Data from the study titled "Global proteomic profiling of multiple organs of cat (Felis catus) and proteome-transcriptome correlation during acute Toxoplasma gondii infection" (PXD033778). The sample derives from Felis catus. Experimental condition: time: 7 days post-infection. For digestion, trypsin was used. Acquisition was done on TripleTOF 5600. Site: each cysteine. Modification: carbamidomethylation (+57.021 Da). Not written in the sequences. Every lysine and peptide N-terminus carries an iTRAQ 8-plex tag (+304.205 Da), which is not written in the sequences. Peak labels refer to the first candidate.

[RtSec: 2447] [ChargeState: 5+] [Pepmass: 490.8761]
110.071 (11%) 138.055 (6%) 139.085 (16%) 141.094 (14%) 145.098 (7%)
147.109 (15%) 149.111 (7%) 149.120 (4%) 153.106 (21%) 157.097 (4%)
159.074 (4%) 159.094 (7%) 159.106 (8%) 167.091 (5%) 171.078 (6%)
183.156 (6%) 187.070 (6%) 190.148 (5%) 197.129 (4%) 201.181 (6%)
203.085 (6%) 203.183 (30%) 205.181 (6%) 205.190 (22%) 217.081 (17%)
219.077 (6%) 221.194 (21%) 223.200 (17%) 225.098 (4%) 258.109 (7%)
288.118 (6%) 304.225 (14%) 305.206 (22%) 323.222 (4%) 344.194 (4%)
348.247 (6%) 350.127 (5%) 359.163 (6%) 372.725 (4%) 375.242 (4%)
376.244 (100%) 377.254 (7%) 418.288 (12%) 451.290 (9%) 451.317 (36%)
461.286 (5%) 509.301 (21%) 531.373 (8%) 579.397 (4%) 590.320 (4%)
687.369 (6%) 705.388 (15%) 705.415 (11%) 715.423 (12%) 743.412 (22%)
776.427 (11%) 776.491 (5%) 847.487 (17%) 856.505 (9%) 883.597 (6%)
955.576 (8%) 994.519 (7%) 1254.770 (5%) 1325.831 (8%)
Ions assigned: 451.32 is y1, 1254.77 is y5, 1325.83 is y6, 376.24 is b1, 705.42 is b4, 847.49 is b6, 994.52 is b7, 258.11 is internal-DAA, 288.12 is internal-TDA
Sequence: AITDAAM[Oxidation]MAEELKK
How sure: 85%
Alternative assignments: AITDAAMM[Oxidation]AEELKK, probability 10%
Error: -10.1 ppm | Explained intensity: 27% | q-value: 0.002 | Measured neutral mass: 2449.344 Da | Order not fixed by the main ion series: I2-D4, E10-K13